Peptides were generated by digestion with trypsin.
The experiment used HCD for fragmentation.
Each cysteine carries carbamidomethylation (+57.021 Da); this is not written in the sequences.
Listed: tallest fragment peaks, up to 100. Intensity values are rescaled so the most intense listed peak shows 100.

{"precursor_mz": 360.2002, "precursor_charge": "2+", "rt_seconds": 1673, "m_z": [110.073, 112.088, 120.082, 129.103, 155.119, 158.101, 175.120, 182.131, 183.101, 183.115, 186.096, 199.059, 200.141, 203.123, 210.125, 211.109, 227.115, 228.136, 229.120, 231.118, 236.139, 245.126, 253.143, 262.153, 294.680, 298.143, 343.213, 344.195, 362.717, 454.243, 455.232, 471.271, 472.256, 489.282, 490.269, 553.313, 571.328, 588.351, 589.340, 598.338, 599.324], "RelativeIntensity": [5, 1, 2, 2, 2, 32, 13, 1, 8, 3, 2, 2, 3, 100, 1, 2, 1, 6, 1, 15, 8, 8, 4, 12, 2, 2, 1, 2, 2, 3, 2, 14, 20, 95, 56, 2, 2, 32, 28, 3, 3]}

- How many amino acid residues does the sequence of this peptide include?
  6 residues long.

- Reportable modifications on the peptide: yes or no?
  No.

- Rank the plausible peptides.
  MVQVSR - 90%

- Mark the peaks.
  112.088 R-NH3 immonium | 175.120 y1 | 200.141 int VQ-CO | 203.123 a2 | 228.136 int VQ | 231.118 b2 | 236.139 y4-H2O^2 | 245.126 y2-NH3 | 262.153 y2 | 294.680 y5^2 | 343.213 y3-H2O | 344.195 y3-NH3 | 471.271 y4-H2O | 472.256 y4-NH3 | 489.282 y4 | 571.328 y5-NH3 | 588.351 y5

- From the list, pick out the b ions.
  b2.

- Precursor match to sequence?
  Calculated m/z 360.1971 implies an error of +8.7 ppm.

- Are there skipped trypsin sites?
  No, none.

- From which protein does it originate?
  Galactoside-binding soluble lectin 13 (LGALS13, Q9UHV8), residues 123 to 128.